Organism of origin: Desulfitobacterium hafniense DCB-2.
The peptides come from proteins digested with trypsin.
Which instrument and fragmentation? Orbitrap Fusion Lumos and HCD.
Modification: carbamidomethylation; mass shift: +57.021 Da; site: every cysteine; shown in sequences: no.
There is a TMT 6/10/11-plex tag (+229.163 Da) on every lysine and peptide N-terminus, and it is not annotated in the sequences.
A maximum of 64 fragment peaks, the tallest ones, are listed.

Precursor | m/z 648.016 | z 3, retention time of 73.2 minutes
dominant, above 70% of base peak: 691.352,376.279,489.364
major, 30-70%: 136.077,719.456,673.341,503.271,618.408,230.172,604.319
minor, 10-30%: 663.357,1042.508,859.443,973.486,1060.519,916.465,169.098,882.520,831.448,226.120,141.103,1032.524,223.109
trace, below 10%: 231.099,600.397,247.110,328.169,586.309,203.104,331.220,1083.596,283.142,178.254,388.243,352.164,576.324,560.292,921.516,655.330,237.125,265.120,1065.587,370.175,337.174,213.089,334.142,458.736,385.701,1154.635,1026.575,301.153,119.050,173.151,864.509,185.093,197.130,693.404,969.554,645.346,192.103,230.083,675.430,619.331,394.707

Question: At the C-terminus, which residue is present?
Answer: K, that is, lysine.

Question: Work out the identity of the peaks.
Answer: y1 376.279 | y2 489.364 | y3 618.408 | y4 719.456 | y5 882.520 | y6 969.554 | y7 1026.575 | y8 1083.596 | y9 1154.635 | b1 331.220 | b2 388.243 | b3 503.271 | b4 604.319 | b5 691.352 | b7 859.443 | b8 916.465 | b9 973.486 | b10 1060.519 | y3-18 600.397 | y5-18 864.509 | y8-18 1065.587 | b4-18 586.309 | b5-18 673.341 | b10-18 1042.508 | a4 576.324 | a5 663.357 | a7 831.448 | a10 1032.524 | internal PA-28 141.103 | internal PA 169.098 | internal SP 185.093 | internal TE-28 203.104 | internal TE-18 213.089 | internal PAG 226.120 | internal TE 231.099 | internal YT-28 237.125 | internal YT-18 247.110 | internal YT 265.120 | internal PAGG 283.142 | internal PAGGS 370.175 | imm(Y) 136.077 | whole tag 230.172

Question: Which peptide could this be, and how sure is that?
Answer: TGDTSPAGGSYTELK
Conf.: almost certain

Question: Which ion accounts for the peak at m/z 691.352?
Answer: For m/z 691.352, the assignment is b5: the first 5 residues (TGDTS), charge 1+.

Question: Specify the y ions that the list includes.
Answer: y1, y2, y3, y4, y5, y6, y7, y8 and y9.